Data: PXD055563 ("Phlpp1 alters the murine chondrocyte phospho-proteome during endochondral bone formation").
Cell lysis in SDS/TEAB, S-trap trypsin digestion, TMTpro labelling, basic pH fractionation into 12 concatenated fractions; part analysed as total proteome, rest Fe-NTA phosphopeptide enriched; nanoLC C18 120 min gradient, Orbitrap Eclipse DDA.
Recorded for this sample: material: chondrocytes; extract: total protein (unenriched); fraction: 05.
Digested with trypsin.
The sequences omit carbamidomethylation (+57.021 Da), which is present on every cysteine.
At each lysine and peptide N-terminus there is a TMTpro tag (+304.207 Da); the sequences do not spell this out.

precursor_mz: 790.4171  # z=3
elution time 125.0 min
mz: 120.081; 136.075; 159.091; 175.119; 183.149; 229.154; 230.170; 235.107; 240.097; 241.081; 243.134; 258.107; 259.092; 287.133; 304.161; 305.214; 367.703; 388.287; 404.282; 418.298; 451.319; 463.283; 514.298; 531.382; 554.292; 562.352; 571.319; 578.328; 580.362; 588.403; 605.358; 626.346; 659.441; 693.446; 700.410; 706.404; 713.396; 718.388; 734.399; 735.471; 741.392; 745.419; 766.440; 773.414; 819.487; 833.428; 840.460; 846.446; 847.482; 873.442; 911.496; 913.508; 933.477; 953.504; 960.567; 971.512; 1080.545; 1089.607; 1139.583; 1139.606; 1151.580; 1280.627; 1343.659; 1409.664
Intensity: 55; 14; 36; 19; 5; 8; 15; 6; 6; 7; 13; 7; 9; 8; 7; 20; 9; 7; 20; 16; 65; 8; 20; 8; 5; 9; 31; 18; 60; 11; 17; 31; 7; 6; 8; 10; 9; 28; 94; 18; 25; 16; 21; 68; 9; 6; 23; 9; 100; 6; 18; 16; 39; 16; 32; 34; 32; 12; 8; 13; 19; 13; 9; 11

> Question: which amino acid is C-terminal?
The residue is arginine (R).

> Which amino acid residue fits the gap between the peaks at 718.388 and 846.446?
They sit 128.058 apart, and that matches glutamine (Q) (residue mass 128.059).

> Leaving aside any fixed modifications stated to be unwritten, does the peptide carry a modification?
Nope.

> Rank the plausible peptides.
  VSNELLEEAFSQFGPIER (prob. 0.99)

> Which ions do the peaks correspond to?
[(120.081, "Imm-F"), (175.119, "y1"), (235.107, "int(FS)"), (241.081, "int(EE-H2O)"), (243.134, "int(EL)"), (259.092, "int(EE)"), (287.133, "y2-NH3"), (304.161, "y2"), (305.214, "intact tag"), (404.282, "b1"), (514.298, "y4"), (554.292, "y5-NH3"), (571.319, "y5"), (605.358, "b3"), (706.404, "a4"), (718.388, "y6"), (734.399, "b4"), (819.487, "a5"), (846.446, "y7"), (847.482, "b5"), (933.477, "y8"), (960.567, "b6"), (1080.545, "y9"), (1089.607, "b7"), (1151.580, "y10"), (1280.627, "y11"), (1409.664, "y12")]

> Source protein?
Splicing factor, proline- and glutamine-rich (Sfpq, Q8VIJ6), residues 374 to 391.

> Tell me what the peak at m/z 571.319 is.
The ion y5 accounts for m/z 571.319: the last 5 residues (GPIER), charge 1+.

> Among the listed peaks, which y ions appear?
y1, y2, y4, y5, y6, y7, y8, y9, y10, y11 and y12.

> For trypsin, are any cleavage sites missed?
Count: 0.